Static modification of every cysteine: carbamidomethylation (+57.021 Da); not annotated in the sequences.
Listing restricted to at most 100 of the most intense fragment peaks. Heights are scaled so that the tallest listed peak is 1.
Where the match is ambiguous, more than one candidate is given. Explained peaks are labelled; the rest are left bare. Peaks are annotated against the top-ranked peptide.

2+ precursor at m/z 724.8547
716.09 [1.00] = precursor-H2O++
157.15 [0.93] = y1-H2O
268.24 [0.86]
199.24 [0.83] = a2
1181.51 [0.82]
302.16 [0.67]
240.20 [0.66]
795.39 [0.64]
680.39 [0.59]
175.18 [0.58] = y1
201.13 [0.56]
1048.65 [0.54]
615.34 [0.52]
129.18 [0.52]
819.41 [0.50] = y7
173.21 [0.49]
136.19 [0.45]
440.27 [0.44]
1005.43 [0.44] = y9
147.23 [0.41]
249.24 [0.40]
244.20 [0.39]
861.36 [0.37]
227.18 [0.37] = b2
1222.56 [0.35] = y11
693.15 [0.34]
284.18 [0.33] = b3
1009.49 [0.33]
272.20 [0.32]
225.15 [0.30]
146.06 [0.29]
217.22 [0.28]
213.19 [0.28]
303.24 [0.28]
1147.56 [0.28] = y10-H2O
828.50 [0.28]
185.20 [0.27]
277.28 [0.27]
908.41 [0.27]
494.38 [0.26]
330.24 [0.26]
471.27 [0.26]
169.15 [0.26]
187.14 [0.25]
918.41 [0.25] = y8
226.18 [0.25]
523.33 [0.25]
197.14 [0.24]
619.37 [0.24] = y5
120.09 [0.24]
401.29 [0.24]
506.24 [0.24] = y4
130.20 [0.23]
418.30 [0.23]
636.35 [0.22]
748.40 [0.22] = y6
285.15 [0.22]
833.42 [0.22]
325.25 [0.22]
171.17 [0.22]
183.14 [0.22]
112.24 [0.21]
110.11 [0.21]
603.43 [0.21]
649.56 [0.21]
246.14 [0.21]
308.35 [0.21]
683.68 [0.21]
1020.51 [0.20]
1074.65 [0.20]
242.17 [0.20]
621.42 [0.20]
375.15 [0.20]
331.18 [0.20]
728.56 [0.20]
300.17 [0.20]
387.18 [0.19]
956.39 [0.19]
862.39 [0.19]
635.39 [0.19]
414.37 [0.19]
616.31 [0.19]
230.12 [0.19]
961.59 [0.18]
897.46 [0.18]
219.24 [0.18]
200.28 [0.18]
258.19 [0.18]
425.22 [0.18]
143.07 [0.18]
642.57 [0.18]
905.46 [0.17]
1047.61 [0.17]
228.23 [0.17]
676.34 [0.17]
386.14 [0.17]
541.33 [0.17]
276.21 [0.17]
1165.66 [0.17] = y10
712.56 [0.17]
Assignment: LLGCSVAEIESDR [high]
Modifications: only the fixed ones | Molecular formula: C59H101N17O23S | Precursor error: -2.0 ppm | Matched intensity: 22%

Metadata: The sample material stems from Salmonella phage SPN3US. Conditions of this sample: material: cells; medium: M9CA medium with glucose. Digestion protease: trypsin. Data were collected on Orbitrap Fusion Lumos. Expect fragment mass errors of up to 0.5 m/z.